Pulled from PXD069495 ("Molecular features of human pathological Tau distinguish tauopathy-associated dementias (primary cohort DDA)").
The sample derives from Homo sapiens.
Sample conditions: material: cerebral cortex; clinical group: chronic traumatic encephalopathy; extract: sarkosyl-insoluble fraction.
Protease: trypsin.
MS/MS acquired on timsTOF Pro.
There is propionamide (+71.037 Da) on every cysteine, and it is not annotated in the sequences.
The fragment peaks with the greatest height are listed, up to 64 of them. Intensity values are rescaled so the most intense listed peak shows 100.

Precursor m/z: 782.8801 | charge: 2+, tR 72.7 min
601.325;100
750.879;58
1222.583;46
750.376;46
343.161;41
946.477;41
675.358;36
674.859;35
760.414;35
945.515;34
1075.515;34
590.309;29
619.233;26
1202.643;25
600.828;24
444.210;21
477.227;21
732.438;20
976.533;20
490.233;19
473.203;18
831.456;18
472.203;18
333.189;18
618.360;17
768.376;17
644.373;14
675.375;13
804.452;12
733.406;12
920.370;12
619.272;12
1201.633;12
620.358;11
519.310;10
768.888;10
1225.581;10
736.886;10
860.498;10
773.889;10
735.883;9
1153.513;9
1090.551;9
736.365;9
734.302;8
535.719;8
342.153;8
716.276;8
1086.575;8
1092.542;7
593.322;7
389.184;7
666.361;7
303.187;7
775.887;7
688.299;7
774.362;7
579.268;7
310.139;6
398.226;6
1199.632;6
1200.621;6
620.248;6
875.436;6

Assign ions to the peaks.
mz,ion
343.16,b3
473.20,b4-NH3
477.23,y3
490.23,b4
590.31,y4
619.27,b5
716.28,b6-H2O
734.30,b6
760.41,y6
774.36,parent-NH3^2
831.46,y7
946.48,y8
1075.52,y9
1222.58,y10

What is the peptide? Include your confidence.
NDIFEDAGILCQR
Assignment confidence: very strong